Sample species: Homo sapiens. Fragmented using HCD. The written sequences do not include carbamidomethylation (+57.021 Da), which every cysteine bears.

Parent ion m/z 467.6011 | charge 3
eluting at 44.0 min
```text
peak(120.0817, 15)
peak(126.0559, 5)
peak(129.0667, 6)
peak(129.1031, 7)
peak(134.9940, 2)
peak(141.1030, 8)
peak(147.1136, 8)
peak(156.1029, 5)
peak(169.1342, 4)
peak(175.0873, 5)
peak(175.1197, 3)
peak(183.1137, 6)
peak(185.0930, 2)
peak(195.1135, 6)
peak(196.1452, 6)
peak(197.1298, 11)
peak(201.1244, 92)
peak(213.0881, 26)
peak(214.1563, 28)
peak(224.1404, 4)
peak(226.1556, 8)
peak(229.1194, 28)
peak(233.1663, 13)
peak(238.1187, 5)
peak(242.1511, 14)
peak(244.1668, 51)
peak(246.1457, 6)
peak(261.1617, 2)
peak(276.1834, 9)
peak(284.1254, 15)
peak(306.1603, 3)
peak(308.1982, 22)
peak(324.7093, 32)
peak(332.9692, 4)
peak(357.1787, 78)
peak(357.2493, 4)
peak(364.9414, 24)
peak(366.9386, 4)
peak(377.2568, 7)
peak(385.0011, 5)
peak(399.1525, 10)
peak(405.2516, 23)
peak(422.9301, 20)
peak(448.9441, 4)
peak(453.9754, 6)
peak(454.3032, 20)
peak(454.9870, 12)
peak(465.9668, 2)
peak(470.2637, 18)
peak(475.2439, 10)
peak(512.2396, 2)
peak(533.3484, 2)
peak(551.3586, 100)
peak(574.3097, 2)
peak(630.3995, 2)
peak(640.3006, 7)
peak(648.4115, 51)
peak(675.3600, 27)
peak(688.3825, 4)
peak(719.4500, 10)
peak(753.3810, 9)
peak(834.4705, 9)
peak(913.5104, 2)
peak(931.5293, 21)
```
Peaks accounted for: {"y1": 147.1136, "y2": 244.1668, "y3": 357.2493, "y4": 454.3032, "y5": 551.3586, "y5^2": 276.1834, "y6": 648.4115, "y6^2": 324.7093, "y7": 719.4500, "y8": 834.4705, "y9": 931.5293, "b2": 229.1194, "b3": 357.1787, "b4": 470.2637, "b7": 753.3810, "y1-18": 129.1031, "y2-18": 226.1556, "y9-18": 913.5104, "a2": 201.1244, "internal PD-28": 185.0930, "internal PP": 195.1135, "internal PD": 213.0881, "internal IQ-28": 214.1563, "internal IQ": 242.1511, "internal PDA": 284.1254, "internal PPI": 308.1982, "internal PPPI": 405.2516}
Proposed peptides:
1. N(deam)IQIPDAPPPIPK (99%)
Modified residues: deamidation on N1; Elemental formula: C65H105N15O19; Theoretical neutral mass: 1399.7711 Da; Mass error: +7.4 ppm; Cleavages seen: 11 of 12; Observed mass: 1399.781 Da; Stretches of unproven order: N1-I2